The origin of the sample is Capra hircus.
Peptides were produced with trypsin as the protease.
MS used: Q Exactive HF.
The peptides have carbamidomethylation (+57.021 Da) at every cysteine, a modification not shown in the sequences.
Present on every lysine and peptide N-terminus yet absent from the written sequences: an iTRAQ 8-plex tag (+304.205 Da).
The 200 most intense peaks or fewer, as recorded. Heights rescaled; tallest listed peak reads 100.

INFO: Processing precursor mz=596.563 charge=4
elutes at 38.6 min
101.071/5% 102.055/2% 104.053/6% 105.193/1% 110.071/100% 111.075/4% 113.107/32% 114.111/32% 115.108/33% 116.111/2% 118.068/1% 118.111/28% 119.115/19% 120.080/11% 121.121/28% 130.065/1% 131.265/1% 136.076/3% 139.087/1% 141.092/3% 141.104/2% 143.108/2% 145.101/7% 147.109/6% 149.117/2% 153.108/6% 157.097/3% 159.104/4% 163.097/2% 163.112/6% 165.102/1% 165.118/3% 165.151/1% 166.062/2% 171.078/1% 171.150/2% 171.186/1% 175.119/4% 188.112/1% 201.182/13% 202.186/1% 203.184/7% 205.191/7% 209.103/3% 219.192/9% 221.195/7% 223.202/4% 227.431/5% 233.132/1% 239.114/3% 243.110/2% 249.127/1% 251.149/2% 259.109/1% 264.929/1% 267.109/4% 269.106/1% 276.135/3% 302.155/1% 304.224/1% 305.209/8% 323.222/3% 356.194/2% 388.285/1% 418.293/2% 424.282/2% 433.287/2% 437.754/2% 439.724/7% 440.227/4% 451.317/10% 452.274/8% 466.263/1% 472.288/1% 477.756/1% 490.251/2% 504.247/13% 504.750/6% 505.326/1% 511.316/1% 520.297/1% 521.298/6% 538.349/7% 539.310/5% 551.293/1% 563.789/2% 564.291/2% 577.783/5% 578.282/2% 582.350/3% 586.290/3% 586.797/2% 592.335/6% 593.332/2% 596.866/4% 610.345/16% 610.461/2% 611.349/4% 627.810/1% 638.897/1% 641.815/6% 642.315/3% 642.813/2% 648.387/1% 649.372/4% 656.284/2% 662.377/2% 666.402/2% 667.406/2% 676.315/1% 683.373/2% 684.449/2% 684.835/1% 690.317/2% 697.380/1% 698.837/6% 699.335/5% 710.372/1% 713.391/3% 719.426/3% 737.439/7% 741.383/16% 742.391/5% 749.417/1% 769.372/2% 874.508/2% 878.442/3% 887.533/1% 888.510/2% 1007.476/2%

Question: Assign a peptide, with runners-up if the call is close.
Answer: FSAMHEFQNLHAQSK (confidence 0.99)

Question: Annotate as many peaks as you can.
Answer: y1 at 451.32; y2 at 538.35; y3 at 666.40; y4 at 737.44; y5 at 874.51; y5^2+ at 437.75; b1 at 452.27; b2 at 539.31; b3 at 610.35; b4 at 741.38; b5 at 878.44; b5^2+ at 439.72; b6 at 1007.48; b6^2+ at 504.25; b7^2+ at 577.78; b8^2+ at 641.82; b9^2+ at 698.84; y3-H2O at 648.39; y3-NH3 at 649.37; y4-H2O at 719.43; b2-H2O at 521.30; b3-H2O at 592.34; b9-NH3^2+ at 690.32; a1 at 424.28; a2 at 511.32; a3 at 582.35; a4 at 713.39; internal HA at 209.10; internal HE-CO at 239.11; internal LH at 251.15; internal HE at 267.11; internal MH at 269.11; internal FQ at 276.14; internal QNL at 356.19; imm(Q) at 101.07; imm(E) at 102.06; imm(M) at 104.05; imm(H) at 110.07; cleaved tag at 305.21; reporter at 113.11; reporter at 114.11; reporter at 115.11; reporter at 116.11; reporter at 118.11; reporter at 119.12; reporter at 121.12; imm(H) isotope at 111.08; b5^2+ isotope at 440.23; b6^2+ isotope at 504.75; b7^2+ isotope at 578.28; b3 isotope at 611.35; b8^2+ isotope at 642.32; b8^2+ 2nd isotope at 642.81; y3 isotope at 667.41; b9^2+ isotope at 699.34; b4 isotope at 742.39

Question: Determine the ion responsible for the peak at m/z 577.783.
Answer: The signal at m/z 577.783 is annotated b7^2+: the first 7 residues (FSAMHEF), charge 2+.

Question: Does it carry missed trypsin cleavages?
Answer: No, none.

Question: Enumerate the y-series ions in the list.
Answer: y1, y2, y3, y4 and y5.